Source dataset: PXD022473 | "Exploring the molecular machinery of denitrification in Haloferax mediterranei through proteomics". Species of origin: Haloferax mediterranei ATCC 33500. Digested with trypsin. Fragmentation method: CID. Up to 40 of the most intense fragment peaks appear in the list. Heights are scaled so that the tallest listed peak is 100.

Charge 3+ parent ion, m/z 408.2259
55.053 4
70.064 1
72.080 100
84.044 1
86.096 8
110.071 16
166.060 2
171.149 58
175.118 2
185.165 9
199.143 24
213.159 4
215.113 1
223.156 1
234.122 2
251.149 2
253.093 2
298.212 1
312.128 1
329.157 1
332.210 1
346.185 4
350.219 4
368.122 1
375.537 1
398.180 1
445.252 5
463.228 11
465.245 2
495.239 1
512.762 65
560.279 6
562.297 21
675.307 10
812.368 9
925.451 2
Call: VVVIHDDVNGR - almost certain, 99%
Modifications: none
Elemental formula: C52H87N17O17
Theoretical neutral mass: 1221.6466 Da
Precursor error: +7.6 ppm
Backbone bonds with an ion: 9 of 10
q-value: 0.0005
Source protein: Lipoprotein (HFX_0491, I3R1W2)
Position in protein: 144-154
Protein's organism: Haloferax mediterranei
Residues the ladder does not order: N9-G10
Fragment matches: 175.118 [y1], 346.185 [y3], 445.252 [y4], 560.279 [y5], 675.307 [y6], 812.368 [y7], 925.451 [y8], 463.228 [y8++], 512.762 [y9++], 562.297 [y10++], 199.143 [b2], 298.212 [b3], 215.113 [y2-NH3], 329.157 [y3-NH3], 171.149 [a2], 185.165 [VI-CO internal], 213.159 [VI internal], 223.156 [IH-CO internal], 251.149 [IH internal], 253.093 [HD internal], 350.219 [VIH internal], 368.122 [HDD internal], 465.245 [VIHD internal], 72.080 [immonium V], 86.096 [immonium L/I], 110.071 [immonium H]